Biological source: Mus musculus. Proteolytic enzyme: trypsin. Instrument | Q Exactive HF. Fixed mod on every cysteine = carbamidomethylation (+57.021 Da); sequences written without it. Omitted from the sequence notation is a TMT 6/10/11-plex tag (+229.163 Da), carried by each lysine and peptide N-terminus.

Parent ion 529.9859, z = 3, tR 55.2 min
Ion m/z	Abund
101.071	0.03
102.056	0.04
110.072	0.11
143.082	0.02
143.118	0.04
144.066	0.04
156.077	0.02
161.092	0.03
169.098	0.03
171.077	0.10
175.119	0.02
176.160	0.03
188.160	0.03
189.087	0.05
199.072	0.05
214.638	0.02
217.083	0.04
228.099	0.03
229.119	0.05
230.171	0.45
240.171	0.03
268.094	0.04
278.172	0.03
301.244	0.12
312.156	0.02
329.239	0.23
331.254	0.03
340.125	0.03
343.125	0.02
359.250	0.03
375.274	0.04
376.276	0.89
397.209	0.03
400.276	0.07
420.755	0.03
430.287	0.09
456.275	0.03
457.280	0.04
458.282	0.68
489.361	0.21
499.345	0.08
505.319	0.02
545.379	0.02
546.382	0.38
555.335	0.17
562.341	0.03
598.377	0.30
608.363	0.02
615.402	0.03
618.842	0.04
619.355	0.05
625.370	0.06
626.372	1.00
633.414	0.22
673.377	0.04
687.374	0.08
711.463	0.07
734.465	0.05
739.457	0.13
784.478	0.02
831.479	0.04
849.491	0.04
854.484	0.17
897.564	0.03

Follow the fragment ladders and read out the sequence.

The precursor at m/z 529.9859 with charge 3+ has a neutral mass of 1586.936 Da.

Stepping through the y ions from the C-terminus, beginning from water plus a proton (19.018):
y1 376.276: +357.258 = K(+229.16)
y2 489.361: +113.085 = L/I
y3 546.382: +57.021 = G
y4 633.414: +87.032 = S
y5 734.465: +101.051 = T
y6 849.491: +115.026 = D
From the final y ion to the full peptide (MH+): 738.45 = an unassigned stretch

b-ion ladder, read starting at the N-terminus, from a single proton (1.007):
b1 329.239: +328.232 = V with the terminal +229.16
b2 458.282: +129.043 = E
b3 555.335: +97.053 = P
b4 626.372: +71.037 = A
b5 739.457: +113.085 = L/I
b6 854.484: +115.027 = D

The spectrum is assigned to VEPAIDTSGIK, calculated mass 1586.929 Da. Note that the steps do not separate L from I.

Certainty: very high, 99%
Annotation: 626.37 b4+, 376.28 y1+, 458.28 b2+, 230.17 cleaved tag, 546.38 y3+, 598.38 a4+, 329.24 b1+, 633.41 y4+, 489.36 y2+, 555.34 b3+, 854.48 b6+, 739.46 b5+, 301.24 a1+, 171.08 int(TS-H2O), 430.29 a2+, 711.46 a5+, 734.47 y5+, 189.09 int(TS), 199.07 int(DT-H2O), 229.12 int(ID), 849.49 y6+, 217.08 int(DT), 102.06 immonium E, 831.48 y6-H2O+, 169.10 int(PA), 359.25 y1-NH3+, 397.21 int(PAID), 161.09 int(TS-CO), 615.40 y4-H2O+, 608.36 b4-H2O+